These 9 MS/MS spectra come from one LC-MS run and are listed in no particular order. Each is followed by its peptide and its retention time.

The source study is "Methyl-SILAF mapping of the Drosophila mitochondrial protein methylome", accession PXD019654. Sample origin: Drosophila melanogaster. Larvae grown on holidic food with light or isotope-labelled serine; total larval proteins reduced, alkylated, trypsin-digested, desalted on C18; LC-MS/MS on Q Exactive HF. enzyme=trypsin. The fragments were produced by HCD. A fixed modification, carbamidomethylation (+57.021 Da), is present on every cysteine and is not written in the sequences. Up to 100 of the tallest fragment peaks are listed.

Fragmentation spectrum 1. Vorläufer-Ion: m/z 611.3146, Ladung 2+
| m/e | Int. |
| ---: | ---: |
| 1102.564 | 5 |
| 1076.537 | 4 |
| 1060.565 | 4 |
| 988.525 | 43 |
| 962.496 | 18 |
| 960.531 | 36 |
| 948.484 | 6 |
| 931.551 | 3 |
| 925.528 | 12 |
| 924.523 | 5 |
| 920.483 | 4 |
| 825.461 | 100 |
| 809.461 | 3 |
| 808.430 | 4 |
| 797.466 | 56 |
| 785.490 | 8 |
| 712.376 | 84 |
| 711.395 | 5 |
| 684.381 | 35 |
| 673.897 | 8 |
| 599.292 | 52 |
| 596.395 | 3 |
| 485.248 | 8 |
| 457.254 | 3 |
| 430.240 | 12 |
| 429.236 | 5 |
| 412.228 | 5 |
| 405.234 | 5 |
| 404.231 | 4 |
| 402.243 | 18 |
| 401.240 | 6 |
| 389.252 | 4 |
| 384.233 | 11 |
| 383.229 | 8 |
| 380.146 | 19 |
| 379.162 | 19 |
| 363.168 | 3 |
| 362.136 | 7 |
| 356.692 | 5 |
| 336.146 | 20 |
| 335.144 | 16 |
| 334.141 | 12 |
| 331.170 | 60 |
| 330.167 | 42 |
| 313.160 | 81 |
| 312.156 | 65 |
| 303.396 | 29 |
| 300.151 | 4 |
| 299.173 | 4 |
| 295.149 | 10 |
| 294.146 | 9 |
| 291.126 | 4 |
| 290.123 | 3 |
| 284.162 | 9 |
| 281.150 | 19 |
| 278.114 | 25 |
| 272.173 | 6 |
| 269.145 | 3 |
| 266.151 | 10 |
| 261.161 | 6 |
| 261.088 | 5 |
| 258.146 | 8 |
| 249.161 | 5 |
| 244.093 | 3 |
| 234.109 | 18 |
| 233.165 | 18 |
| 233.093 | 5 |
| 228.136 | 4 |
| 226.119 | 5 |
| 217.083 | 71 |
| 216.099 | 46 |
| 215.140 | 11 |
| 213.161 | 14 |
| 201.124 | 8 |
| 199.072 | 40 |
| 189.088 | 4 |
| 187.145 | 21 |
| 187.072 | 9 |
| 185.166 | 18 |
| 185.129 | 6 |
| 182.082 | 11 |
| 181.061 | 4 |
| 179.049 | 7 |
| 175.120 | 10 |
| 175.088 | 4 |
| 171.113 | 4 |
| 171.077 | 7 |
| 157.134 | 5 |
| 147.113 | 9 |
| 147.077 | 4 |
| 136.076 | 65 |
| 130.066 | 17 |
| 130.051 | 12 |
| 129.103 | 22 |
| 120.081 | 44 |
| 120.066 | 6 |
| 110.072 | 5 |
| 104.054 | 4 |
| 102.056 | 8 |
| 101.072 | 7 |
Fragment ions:
y1-H2O 102.056
y1 120.066
immonium Y 136.076
y2-H2O 216.099
y2-NH3 217.083
y2 234.109
b5^2 300.151
b6^2 356.692
y3-H2O 379.162
y3-NH3 380.146
b7-H2O^2 404.231
a4 457.254
b4 485.248
b5 599.292
a6 684.381
b6 712.376
a7 797.466
b7-NH3 808.430
b7 825.461
a8 960.531
b8 988.525
b9 1102.564
Hits:
* RDNVNIIYNT, probability 0.99
Elution time: 77.9 minutes

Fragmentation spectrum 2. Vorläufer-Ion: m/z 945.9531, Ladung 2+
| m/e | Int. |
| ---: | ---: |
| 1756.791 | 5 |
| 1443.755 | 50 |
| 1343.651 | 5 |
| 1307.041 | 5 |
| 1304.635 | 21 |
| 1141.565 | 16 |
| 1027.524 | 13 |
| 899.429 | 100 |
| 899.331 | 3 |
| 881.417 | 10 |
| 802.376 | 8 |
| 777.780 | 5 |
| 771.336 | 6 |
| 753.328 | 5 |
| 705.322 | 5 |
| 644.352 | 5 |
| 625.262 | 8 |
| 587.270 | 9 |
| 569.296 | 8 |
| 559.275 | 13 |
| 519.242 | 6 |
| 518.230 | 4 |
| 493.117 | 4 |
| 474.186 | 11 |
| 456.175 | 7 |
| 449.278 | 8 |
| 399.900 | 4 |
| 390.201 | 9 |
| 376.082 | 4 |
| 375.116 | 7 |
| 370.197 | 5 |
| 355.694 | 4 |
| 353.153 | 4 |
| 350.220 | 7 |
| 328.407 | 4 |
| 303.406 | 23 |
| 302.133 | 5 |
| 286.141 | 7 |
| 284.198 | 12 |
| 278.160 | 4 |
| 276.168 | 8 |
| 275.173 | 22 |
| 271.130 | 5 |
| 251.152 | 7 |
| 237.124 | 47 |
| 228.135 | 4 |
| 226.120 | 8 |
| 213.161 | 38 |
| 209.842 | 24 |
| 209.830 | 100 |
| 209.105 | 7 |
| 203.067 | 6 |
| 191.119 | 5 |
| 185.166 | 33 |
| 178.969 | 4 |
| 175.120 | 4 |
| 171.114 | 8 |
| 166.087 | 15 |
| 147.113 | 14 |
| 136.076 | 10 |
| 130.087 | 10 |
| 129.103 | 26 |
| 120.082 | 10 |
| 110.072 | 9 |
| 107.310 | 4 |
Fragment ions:
y1-H2O 129.103
y1-NH3 130.087
immonium Y 136.076
y1 147.113
b2 203.067
y3 275.173
int(DGI) 286.141
b3 302.133
y4 390.201
b5-H2O 456.175
b5 474.186
y5 519.242
a6 559.275
b6 587.270
int(PPWED) 625.262
y6 705.322
y7 802.376
y8-H2O 881.417
y8 899.429
y9 1027.524
y10 1141.565
y11 1304.635
Hits:
* SDVDGIYNKPPWEDGAK, probability 0.99
Elution time: 92.2 minutes

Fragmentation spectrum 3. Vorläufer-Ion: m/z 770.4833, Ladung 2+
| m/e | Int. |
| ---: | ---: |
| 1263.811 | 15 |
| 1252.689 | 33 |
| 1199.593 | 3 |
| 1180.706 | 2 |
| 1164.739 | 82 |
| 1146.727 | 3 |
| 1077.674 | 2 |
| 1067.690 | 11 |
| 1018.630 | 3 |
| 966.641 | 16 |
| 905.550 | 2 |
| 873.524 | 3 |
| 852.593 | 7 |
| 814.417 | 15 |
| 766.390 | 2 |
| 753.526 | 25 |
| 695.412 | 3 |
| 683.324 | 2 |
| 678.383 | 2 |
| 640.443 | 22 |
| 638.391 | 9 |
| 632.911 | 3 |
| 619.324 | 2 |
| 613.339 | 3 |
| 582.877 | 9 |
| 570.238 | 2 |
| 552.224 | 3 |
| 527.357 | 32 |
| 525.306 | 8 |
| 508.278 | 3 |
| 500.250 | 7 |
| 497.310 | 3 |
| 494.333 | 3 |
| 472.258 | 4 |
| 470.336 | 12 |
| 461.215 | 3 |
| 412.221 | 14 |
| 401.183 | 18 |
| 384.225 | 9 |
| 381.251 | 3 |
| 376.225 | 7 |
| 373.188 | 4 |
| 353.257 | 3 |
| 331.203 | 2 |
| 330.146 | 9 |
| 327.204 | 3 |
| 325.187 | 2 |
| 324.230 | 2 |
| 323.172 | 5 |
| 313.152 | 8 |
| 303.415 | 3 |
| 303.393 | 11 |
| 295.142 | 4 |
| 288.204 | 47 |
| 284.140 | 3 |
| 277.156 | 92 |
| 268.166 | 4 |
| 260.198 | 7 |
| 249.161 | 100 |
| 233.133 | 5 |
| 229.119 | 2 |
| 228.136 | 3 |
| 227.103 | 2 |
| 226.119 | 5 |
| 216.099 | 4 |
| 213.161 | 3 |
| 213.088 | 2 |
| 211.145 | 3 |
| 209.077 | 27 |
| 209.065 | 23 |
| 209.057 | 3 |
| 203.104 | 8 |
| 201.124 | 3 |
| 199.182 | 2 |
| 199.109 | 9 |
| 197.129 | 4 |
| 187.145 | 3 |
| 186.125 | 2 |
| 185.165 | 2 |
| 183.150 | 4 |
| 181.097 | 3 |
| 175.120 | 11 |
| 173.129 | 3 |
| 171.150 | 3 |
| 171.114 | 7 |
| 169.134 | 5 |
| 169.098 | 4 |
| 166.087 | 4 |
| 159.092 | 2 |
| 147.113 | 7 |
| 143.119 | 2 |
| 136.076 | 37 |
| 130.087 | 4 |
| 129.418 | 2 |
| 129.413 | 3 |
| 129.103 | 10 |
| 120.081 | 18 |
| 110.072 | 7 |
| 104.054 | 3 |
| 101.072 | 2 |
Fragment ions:
y1-H2O 129.103
y1-NH3 130.087
immonium Y 136.076
int(LG-CO) 143.119
y1 147.113
int(VP-CO) 169.134
int(LG) 171.114
int(PT-H2O) 181.097
int(PL-CO) 183.150
int(IV-CO) 185.165
int(VP) 197.129
int(PT) 199.109
int(PL) 211.145
int(IV) 213.161
int(TN) 216.099
a2 249.161
y2 260.198
int(LGP) 268.166
b2 277.156
int(PTN-H2O) 295.142
int(PTN) 313.152
int(PLI) 324.230
int(NVL) 327.204
b3 376.225
int(LLGP) 381.251
int(VPTN) 412.221
y4 470.336
int(PTNVL) 525.306
y5 527.357
y11^2 582.877
int(PTNVLL) 638.391
y6 640.443
y7 753.526
y8 852.593
y9 966.641
y10 1067.690
y11-H2O 1146.727
y11 1164.739
y12 1263.811
Hits:
* YIVPTNVLLGPLIK, probability 0.99
Elution time: 138.7 minutes

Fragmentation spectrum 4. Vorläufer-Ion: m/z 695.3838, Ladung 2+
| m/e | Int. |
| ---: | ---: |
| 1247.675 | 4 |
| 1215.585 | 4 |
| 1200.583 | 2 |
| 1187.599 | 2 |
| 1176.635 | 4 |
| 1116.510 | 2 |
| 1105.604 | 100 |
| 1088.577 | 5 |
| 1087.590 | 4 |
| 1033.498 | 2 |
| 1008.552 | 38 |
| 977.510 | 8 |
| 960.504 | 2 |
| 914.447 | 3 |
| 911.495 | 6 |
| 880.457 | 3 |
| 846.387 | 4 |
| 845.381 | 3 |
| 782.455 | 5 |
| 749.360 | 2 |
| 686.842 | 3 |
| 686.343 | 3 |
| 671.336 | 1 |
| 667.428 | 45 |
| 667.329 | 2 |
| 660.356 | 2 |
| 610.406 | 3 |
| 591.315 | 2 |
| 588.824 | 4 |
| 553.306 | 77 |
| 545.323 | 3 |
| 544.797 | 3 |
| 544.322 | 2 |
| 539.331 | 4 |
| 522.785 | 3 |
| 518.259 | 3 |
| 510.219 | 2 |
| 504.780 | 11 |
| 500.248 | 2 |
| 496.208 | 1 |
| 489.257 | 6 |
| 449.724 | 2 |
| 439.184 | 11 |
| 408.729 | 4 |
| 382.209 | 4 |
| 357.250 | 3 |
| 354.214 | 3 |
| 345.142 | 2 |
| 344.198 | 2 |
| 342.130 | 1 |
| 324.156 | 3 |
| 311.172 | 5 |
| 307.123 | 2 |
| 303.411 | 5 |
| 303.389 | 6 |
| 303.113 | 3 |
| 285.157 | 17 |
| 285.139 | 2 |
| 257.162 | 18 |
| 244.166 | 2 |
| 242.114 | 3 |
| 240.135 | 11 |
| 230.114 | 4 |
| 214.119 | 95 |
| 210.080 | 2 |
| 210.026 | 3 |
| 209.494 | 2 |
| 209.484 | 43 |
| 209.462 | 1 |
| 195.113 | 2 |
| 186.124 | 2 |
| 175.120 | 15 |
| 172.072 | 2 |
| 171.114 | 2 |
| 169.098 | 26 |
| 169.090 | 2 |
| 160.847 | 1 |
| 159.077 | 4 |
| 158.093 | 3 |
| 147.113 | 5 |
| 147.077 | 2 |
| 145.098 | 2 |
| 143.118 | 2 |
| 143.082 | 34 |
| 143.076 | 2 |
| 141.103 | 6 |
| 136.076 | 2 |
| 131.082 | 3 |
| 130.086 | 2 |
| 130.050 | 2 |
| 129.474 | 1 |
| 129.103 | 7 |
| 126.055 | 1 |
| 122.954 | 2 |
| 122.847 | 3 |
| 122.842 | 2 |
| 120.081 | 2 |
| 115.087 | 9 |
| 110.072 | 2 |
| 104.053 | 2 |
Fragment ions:
a2 115.087
y1-H2O 129.103
y1-NH3 130.086
int(AP-CO) 141.103
b2 143.082
y1 147.113
int(AP) 169.098
a3 186.124
int(PP) 195.113
b3 214.119
int(AAP) 240.135
a4 257.162
b4 285.157
int(AAAP) 311.172
int(PPE) 324.156
int(PED) 342.130
a5 354.214
y3 357.250
b5 382.209
int(PPED) 439.184
int(PPEDG) 496.208
y9^2 504.780
y10-NH3^2 544.797
y10^2 553.306
y11^2 588.824
y5 610.406
y6 667.428
y7 782.455
y8 911.495
y9 1008.552
y10-H2O 1087.590
y10-NH3 1088.577
y10 1105.604
y11 1176.635
y12 1247.675
Hits:
* AAAAPPEDGPRPLK, probability 0.99
Elution time: 56.1 minutes

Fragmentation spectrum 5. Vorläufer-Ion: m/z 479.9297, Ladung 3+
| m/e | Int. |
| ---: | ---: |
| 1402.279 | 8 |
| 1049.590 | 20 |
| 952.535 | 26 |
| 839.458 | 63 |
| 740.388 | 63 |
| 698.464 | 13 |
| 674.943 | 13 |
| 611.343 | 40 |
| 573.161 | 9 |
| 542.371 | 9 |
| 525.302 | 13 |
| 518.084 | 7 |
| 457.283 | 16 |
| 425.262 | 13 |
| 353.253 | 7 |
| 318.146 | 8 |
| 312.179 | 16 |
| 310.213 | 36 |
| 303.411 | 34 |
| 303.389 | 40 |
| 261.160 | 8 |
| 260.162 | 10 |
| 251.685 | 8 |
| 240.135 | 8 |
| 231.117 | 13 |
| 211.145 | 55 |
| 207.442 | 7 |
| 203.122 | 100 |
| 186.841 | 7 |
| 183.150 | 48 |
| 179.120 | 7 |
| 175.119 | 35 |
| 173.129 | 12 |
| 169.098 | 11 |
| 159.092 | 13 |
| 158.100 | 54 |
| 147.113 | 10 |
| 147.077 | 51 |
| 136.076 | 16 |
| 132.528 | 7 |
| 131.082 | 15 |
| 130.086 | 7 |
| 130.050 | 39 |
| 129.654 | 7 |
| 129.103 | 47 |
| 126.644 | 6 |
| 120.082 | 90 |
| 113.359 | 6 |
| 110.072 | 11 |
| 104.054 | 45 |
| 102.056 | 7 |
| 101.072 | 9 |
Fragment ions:
immonium E 102.056
immonium M 104.054
immonium H 110.072
immonium W 159.092
y1 175.119
a2 203.122
b2 231.117
int(PLV) 310.213
y2 312.179
b3 318.146
y3 425.262
y8^2 525.302
y4 611.343
y5 740.388
y6 839.458
y7 952.535
y8 1049.590
Hits:
* MVSAPLVEWLHR, probability 0.99
Elution time: 124.4 minutes

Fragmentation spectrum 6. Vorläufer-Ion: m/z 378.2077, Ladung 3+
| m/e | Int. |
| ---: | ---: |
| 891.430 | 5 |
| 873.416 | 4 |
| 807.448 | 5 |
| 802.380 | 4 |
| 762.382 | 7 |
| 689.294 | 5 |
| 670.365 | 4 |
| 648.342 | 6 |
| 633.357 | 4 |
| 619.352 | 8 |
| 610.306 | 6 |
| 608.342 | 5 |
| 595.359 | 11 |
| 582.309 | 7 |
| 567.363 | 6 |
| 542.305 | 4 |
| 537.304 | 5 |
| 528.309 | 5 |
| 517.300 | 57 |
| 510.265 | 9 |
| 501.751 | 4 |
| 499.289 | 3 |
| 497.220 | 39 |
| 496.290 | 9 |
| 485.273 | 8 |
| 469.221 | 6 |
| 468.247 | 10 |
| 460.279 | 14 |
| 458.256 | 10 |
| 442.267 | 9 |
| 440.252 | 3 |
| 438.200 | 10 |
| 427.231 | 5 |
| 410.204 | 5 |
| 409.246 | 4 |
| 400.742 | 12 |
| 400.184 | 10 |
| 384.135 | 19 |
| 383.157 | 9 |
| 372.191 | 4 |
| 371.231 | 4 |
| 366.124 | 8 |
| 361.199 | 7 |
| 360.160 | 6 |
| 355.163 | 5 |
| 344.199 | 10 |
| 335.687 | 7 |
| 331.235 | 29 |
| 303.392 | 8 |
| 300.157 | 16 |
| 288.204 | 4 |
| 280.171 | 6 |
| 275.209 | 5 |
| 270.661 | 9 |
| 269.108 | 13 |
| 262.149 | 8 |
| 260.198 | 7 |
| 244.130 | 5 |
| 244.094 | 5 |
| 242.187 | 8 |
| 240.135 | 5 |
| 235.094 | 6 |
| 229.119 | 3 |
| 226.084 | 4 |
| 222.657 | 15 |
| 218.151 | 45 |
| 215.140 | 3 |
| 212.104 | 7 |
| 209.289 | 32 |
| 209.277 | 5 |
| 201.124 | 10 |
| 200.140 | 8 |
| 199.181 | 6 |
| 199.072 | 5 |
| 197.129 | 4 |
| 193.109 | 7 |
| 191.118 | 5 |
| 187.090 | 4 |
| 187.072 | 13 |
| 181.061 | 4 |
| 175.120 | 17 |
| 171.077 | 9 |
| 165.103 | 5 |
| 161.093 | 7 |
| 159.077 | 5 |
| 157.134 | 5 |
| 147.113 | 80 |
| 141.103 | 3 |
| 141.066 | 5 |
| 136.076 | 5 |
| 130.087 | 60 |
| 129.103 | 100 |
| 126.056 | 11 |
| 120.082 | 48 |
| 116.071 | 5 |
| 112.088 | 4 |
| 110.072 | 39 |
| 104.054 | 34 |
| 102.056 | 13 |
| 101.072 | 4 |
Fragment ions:
immonium E 102.056
immonium M 104.054
y1-H2O 129.103
y1-NH3 130.087
y1 147.113
y2-H2O 200.140
y2-NH3 201.124
y2 218.151
b2 242.187
int(GEL) 300.157
y3 331.235
b3 371.231
int(KEN) 372.191
y4-H2O 442.267
y4 460.279
b4-NH3 468.247
b4 485.273
y5-H2O 499.289
y9-NH3^2 501.751
y9^2 510.265
y5 517.300
y6 648.342
y7 762.382
b7 802.380
y8-H2O 873.416
y8 891.430
Hits:
* IKENMGELAK, probability 0.99
Elution time: 58.4 minutes

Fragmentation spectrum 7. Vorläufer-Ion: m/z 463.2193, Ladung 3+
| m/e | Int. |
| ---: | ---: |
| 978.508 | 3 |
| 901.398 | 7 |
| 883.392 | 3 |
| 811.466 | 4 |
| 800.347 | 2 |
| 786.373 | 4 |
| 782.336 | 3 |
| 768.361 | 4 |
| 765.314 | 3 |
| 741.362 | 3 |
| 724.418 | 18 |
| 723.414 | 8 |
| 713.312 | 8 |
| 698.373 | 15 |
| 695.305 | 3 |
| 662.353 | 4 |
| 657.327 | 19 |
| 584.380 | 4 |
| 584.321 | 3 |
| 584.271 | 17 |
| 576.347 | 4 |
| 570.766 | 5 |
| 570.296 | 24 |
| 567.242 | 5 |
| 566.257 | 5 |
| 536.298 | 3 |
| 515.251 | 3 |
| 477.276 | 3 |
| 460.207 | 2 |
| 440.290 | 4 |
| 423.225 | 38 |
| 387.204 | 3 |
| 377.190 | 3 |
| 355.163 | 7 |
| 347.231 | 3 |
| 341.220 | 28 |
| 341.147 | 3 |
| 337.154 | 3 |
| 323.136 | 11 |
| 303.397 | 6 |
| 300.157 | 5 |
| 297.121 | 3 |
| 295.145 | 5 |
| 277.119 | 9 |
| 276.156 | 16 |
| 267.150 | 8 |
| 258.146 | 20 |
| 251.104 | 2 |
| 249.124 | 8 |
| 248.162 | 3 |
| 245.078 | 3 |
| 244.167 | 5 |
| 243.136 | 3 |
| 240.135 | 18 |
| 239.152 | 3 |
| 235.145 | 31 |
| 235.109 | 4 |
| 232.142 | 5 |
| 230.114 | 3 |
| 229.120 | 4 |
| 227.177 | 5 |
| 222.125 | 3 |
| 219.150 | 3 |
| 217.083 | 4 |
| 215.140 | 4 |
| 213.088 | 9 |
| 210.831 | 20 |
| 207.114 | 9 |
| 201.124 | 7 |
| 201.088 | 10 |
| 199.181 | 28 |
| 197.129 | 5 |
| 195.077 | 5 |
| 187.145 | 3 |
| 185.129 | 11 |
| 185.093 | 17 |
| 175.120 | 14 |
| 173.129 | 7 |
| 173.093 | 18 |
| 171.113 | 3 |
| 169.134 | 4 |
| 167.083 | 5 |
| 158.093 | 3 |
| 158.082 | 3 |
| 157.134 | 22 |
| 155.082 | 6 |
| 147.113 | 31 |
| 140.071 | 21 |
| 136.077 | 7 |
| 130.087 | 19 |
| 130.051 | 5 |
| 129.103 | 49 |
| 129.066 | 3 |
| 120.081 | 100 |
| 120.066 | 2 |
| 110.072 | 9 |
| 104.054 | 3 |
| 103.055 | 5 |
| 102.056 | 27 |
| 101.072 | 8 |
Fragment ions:
immonium Q 101.072
a1 102.056
immonium F 120.081
y1-H2O 129.103
y1-NH3 130.087
y1 147.113
b2-H2O 213.088
y2-H2O 258.146
y2 276.156
b3-H2O 341.147
y3 423.225
int(KDES) 460.207
y8^2 515.251
y4 570.296
y9-NH3^2 570.766
b5-H2O 584.271
y5 657.327
b6-H2O 713.312
y6-H2O 768.361
y6 786.373
b7-H2O 800.347
y7-H2O 883.392
y7 901.398
Hits:
* ETQKDESFFEK, probability 0.99
Elution time: 67.1 minutes

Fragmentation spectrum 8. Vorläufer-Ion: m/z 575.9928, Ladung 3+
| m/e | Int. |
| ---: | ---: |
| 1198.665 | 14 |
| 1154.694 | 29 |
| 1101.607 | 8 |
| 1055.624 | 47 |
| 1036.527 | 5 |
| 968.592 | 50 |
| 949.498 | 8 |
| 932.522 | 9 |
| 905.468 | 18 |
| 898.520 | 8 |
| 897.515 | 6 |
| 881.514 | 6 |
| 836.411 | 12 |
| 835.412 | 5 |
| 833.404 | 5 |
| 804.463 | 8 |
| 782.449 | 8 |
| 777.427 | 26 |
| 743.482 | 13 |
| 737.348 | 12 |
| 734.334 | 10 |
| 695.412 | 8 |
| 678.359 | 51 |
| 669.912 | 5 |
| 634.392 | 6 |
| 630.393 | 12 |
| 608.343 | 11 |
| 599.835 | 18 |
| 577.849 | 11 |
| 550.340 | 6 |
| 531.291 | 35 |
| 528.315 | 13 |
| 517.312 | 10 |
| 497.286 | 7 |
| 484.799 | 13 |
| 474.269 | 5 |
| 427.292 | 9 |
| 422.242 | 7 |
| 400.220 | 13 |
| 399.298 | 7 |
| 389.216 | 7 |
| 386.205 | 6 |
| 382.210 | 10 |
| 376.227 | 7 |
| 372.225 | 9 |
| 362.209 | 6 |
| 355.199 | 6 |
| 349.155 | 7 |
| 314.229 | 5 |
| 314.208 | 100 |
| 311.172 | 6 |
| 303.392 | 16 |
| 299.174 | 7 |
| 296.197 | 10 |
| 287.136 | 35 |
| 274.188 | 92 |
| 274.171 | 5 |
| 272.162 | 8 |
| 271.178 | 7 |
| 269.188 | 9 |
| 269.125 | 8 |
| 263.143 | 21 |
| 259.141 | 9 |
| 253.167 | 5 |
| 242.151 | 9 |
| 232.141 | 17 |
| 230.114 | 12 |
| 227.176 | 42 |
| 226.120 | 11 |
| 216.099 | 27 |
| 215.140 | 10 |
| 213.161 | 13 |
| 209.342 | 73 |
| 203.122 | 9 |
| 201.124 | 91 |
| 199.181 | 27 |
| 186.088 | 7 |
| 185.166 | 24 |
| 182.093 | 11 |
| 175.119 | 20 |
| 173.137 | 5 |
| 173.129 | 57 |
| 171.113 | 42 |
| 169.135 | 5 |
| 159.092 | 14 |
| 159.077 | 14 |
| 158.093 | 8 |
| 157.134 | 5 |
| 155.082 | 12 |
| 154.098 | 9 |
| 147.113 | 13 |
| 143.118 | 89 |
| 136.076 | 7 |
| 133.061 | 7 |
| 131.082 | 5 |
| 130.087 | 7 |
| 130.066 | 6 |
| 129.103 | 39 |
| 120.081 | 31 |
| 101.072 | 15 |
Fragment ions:
a1 101.072
immonium F 120.081
y1-NH3 158.093
y1 175.119
b2-H2O 182.093
y2 232.141
a4 372.225
b4-H2O 382.210
y7^2 389.216
b4 400.220
y4 474.269
b5 528.315
y5 531.291
y11^2 599.835
b6-NH3 608.343
y6 678.359
y7 777.427
b8-NH3 804.463
b9-NH3 932.522
y10 1101.607
y11 1198.665
Hits:
* QATVKPPVQVFGLEGR, probability 0.99
Elution time: 101.1 minutes

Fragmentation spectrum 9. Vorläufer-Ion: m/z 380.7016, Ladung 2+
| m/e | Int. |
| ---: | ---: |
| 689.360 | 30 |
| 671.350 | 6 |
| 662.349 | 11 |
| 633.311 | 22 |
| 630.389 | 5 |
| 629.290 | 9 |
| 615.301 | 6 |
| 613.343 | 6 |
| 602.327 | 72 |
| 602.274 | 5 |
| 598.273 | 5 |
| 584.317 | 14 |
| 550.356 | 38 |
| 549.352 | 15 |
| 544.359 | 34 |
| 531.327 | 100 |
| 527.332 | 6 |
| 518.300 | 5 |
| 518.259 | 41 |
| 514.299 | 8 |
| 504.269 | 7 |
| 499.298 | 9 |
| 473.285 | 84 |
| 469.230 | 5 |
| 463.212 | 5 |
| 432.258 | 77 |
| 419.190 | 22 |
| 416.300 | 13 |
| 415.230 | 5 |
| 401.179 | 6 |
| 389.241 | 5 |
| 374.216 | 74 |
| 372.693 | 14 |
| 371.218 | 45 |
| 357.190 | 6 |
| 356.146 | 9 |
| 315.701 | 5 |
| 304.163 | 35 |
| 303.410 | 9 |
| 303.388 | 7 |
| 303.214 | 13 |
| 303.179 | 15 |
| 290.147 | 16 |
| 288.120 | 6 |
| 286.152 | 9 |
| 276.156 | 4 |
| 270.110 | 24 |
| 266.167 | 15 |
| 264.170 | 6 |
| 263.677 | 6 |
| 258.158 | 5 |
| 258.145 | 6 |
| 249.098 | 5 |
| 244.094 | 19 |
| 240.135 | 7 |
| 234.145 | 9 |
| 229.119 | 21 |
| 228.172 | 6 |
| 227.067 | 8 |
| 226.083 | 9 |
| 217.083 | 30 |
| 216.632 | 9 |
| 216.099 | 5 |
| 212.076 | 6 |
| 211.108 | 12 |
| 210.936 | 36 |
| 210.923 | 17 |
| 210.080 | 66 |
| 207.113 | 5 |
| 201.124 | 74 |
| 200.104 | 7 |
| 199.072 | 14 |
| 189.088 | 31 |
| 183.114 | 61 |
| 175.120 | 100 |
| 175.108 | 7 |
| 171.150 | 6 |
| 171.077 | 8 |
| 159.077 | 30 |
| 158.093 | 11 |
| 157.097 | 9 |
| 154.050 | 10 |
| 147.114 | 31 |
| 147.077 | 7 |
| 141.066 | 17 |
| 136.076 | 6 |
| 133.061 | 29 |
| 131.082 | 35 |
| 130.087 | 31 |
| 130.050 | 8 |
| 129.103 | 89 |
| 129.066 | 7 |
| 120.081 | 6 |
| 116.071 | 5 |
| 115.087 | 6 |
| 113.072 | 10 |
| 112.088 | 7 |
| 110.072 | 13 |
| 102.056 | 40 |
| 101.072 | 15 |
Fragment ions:
immonium Q 101.072
immonium E 102.056
immonium R-NH3 112.088
a2 131.082
b2-H2O 141.066
y1-NH3 158.093
b2 159.077
y1 175.120
b3-H2O 270.110
y2-NH3 286.152
b3 288.120
y2 303.179
y3-NH3 357.190
y3 374.216
y4 473.285
y5-H2O 584.317
y5 602.327
y6-H2O 671.350
y6 689.360
Hits:
* ASEVAQR, probability 0.99
Elution time: 33.6 minutes